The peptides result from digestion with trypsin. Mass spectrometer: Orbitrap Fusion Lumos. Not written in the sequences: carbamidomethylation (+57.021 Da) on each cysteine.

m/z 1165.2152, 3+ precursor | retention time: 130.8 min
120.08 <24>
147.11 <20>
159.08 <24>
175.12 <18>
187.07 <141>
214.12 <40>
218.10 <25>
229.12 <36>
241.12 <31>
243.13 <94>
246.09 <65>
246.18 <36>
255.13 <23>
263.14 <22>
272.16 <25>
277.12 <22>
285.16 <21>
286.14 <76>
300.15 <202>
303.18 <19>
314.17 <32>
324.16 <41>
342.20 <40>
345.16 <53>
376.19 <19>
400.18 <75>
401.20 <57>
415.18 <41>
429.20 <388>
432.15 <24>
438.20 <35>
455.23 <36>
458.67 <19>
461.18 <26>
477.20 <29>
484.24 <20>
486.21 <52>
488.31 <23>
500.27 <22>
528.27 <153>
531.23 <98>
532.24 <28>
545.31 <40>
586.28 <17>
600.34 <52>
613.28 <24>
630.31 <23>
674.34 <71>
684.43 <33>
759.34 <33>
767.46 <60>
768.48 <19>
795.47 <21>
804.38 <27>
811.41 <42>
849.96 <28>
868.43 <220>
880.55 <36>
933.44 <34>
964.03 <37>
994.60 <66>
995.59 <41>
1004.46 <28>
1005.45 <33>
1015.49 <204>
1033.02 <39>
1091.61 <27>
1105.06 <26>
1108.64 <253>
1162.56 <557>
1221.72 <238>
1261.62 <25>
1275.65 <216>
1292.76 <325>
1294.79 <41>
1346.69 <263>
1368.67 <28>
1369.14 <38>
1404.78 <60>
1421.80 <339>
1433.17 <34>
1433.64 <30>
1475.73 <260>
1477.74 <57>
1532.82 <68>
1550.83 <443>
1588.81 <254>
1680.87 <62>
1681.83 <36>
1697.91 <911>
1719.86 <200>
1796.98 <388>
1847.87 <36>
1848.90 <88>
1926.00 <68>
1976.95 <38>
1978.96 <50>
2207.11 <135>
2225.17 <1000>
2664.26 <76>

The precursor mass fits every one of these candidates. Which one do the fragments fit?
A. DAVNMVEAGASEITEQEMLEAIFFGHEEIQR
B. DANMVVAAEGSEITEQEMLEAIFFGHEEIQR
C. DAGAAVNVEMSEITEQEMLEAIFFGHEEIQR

A
Matches (b and y ions) = 21 for A, 18 for B and 16 for C.

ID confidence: confident
What each peak is:
120.08 F immonium
159.08 a2+
175.12 y1+
187.07 b2+
285.16 internal AVN
286.14 b3+
300.15 internal VEA
303.18 y2+
314.17 internal LEA
345.16 internal VNM
400.18 b4+
401.20 internal ASEI
531.23 b5+
545.31 y4+
674.34 y5+
759.34 b7+
811.41 y6+
868.43 y7+
1015.49 y8+
1162.56 y9+
1275.65 y10+
1346.69 y11+
1475.73 y12+
1588.81 y13+
1719.86 y14+
1848.90 y15+
1976.95 y16+
2664.26 y23+